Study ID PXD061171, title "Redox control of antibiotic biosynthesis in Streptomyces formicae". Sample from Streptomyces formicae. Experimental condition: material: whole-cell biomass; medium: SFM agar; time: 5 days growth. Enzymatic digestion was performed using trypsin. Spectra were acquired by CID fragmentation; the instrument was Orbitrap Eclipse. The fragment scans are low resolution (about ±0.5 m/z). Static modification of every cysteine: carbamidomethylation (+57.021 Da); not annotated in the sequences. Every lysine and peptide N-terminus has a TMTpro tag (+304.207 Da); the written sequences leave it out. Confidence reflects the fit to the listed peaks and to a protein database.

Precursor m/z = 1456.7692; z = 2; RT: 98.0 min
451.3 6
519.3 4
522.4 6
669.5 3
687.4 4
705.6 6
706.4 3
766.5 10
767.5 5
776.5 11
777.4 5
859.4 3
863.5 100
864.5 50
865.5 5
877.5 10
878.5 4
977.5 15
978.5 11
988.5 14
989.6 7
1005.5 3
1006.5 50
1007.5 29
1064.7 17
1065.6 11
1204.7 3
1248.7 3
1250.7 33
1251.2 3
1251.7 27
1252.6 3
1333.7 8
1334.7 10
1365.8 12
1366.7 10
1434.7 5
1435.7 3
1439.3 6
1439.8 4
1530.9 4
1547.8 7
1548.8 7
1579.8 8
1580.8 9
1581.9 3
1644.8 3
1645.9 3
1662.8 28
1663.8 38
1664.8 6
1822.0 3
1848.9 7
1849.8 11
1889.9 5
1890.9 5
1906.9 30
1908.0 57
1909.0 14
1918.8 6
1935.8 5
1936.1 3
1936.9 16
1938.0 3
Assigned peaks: 451.3 -> y1, 519.3 -> b2, 522.4 -> y2, 669.5 -> y3, 687.4 -> b3-H2O, 705.6 -> b3, 706.4 -> b3 isotope, 766.5 -> y4, 767.5 -> y4 isotope, 776.5 -> b4, 777.4 -> b4 isotope, 859.4 -> b5-H2O, 863.5 -> y5, 864.5 -> y5 isotope, 877.5 -> b5, 878.5 -> b5 isotope, 977.5 -> y6, 988.5 -> b6-H2O, 1006.5 -> b6, 1007.5 -> b6 isotope, 1064.7 -> y7, 1065.6 -> y7 isotope, 1204.7 -> b8, 1250.7 -> y8, 1333.7 -> b9, 1365.8 -> y9, 1366.7 -> y9 isotope, 1434.7 -> b10, 1435.7 -> b10 isotope, 1547.8 -> b11, 1548.8 -> b11 isotope, 1579.8 -> y11, 1580.8 -> y11 isotope, 1644.8 -> b12-H2O, 1662.8 -> b12, 1848.9 -> b13, 1889.9 -> y14-NH3, 1890.9 -> y14-NH3 isotope, 1906.9 -> y14, 1908.0 -> a14, 1936.1 -> b14
Peptide call: LTWATEPTETLDWSNPPFAK (very high, 99%)
PTMs: only the fixed ones
Theoretical neutral mass: 2911.5253 Da
Precursor mass error: -0.5 ppm
Share of listed intensity explained: 76%